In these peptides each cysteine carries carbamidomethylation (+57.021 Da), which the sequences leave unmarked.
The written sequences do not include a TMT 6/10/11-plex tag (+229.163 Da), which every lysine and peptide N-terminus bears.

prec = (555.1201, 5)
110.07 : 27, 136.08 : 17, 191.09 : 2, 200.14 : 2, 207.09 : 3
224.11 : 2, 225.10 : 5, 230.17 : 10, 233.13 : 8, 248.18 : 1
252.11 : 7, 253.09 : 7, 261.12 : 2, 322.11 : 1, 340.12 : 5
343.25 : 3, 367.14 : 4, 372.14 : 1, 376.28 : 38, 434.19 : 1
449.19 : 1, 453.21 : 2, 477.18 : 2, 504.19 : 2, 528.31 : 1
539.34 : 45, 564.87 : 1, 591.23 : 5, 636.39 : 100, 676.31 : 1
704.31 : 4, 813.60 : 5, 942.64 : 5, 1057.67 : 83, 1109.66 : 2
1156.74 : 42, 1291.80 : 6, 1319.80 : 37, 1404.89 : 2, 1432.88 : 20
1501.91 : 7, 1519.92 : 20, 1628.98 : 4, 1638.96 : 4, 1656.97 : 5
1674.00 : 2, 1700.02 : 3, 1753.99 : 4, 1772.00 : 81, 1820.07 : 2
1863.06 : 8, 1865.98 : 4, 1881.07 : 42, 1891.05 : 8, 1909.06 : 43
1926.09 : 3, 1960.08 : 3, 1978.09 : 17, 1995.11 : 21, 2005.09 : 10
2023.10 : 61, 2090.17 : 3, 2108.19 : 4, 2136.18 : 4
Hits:
* LIKEDVYLSHDHNIPYK (prob. 99%)
Mods: only the fixed ones
Formula: C120[13C]12H206N27[15N]3O34
Calculated monoisotopic mass: 2770.5626 Da
Precursor error: +0.5 ppm
Bond coverage: 15 of 16
Residues the ladder does not order: I2-K3
Fragment annotation: 636.39 [y3] | 1057.67 [b5] | 1772.00 [b11] | 2023.10 [b13] | 539.34 [y2] | 1909.06 [b12] | 1881.07 [a12] | 1156.74 [b6] | 376.28 [y1] | 1319.80 [b7] | 110.07 [imm. H] | 1995.11 [a13] | 1432.88 [b8] | 1519.92 [b9] | 136.08 [imm. Y] | 230.17 [tag ion] | 2005.09 [b13-H2O] | 233.13 [int. PY-CO] | 1891.05 [b12-H2O] | 253.09 [int. HD] | 1501.91 [b9-H2O] | 252.11 [int. HN] | 1291.80 [a7] | 813.60 [b3] | 1656.97 [b10] | 942.64 [b4] | 340.12 [int. SHD] | 225.10 [int. SH] | 367.14 [int. DHN] | 2136.18 [b14] | 2108.19 [a14] | 1638.96 [b10-H2O] | 1628.98 [a10] | 1753.99 [b11-H2O] | 343.25 [b1] | 207.09 [int. SH-H2O] | 1404.89 [a8] | 477.18 [int. SHDH] | 504.19 [int. HDHN] | 453.21 [int. LSHD] | 224.11 [int. HN-CO] | 261.12 [int. PY] | 322.11 [int. SHD-H2O]

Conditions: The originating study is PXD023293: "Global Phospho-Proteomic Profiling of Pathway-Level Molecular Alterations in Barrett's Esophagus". The sample comes from Homo sapiens. Conditions of this sample: material: esophageal biopsy; multiplexed: Barrett's esophagus, paired adjacent normal and non-Barrett's control biopsies. enzyme=trypsin. Instrument | Q Exactive HF-X. Where isotope peaks gave a fragment's charge, it was converted to its singly charged m/z.